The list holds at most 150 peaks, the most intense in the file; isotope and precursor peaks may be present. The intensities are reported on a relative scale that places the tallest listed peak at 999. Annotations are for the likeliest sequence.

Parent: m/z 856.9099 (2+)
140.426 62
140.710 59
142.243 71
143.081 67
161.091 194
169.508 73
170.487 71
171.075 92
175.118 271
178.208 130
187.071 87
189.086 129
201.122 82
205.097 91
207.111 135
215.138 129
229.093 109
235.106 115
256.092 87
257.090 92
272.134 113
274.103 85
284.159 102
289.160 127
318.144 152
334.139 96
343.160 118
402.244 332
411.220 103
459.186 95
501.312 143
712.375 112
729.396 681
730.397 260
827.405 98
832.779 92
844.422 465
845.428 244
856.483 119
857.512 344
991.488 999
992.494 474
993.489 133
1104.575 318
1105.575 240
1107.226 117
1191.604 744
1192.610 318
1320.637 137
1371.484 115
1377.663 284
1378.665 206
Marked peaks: 175.118 y1, 289.160 y2, 402.244 y3, 501.312 y4, 729.396 y6, 844.422 y7, 991.488 y8, 1104.575 y9, 1191.604 y10, 1320.637 y11, 1377.663 y12, 189.086 b2, 272.134 y2-NH3, 712.375 y6-NH3, 171.075 b2-H2O, 318.144 b3-H2O, 161.091 a2, 187.071 GE internal, 201.122 SL internal, 205.097 FG internal, 207.111 SF-CO internal, 229.093 NN internal, 235.106 SF internal, 256.092 GES-H2O internal, 274.103 GES internal, 334.139 FGE internal, 730.397 y6 13C, 845.428 y7 13C, 992.494 y8 13C, 993.489 y8 13C2, 1105.575 y9 13C, 1192.610 y10 13C, 1378.665 y12 13C
First choice: TSFGESLFDNNVLNR
Confidence in the match: very strong
Calculated mass: 1711.8166 Da; Protein match: Dephospho-CoA kinase (coaE, A5FE89); Position in protein: 51-65; Protein's organism: Flavobacterium johnsoniae; Residues the ladder does not order: T1-S2

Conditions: Sampled organism(s): Flavobacterium johnsoniae UW101. The sample was digested using trypsin. Recorded on Orbitrap Fusion Lumos.